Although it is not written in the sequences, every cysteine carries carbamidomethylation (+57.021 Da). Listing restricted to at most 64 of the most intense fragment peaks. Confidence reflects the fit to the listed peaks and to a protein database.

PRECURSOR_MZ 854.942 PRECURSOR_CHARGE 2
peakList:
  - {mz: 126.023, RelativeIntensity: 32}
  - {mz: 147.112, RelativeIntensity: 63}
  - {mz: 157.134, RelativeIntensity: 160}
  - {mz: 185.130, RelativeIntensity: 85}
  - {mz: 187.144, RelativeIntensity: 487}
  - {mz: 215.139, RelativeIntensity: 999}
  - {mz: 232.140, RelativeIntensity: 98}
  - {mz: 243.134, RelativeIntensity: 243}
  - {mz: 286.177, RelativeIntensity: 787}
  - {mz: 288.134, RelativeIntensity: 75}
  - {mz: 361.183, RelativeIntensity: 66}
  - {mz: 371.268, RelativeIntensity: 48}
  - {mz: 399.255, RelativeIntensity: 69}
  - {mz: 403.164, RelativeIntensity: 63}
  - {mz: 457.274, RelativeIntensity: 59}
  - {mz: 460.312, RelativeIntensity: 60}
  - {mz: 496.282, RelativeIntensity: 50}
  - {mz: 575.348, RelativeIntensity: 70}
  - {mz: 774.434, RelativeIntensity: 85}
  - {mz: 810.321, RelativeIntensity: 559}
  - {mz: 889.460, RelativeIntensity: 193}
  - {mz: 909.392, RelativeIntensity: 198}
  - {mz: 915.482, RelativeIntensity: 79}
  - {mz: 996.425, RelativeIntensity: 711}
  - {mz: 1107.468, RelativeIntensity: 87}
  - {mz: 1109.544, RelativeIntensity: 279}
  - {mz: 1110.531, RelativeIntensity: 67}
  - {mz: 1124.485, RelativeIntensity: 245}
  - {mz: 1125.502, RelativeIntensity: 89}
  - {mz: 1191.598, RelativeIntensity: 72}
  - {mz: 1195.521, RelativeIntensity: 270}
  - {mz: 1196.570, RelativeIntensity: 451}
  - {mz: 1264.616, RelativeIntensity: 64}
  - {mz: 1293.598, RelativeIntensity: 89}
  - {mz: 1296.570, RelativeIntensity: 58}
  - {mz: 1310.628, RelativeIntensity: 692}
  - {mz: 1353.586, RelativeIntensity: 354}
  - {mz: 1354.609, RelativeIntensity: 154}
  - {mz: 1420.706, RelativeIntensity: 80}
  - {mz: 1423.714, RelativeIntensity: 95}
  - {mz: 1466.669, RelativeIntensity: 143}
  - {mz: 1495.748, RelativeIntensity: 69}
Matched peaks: 215.139 = b2; 286.177 = b3; 1310.628 = y12; 187.144 = a2; 1196.570 = y11; 1109.544 = y10; 889.460 = y8; 157.134 = internal-LA-28; 1423.714 = y13; 1293.598 = y12-17; 774.434 = y7; 185.130 = internal-LA; 575.348 = y5; 399.255 = b4; 147.112 = y1; 460.312 = y4; 496.282 = b5-17
Candidate peptides:
1. TLAINSGYDAQDTIVK (99%)
PTMs: none
Calculated monoisotopic mass: 1707.8679 Da
Matched intensity: 54%
Cleavages seen: 10 of 15
Precursor neutral mass: 1707.869 Da

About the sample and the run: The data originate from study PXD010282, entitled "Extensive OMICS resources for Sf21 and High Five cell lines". The study's record names Spodoptera frugiperda and Trichoplusia ni. Proteolysis was carried out with trypsin. Fragment peaks have been charge-reduced to 1+ wherever their charge could be determined.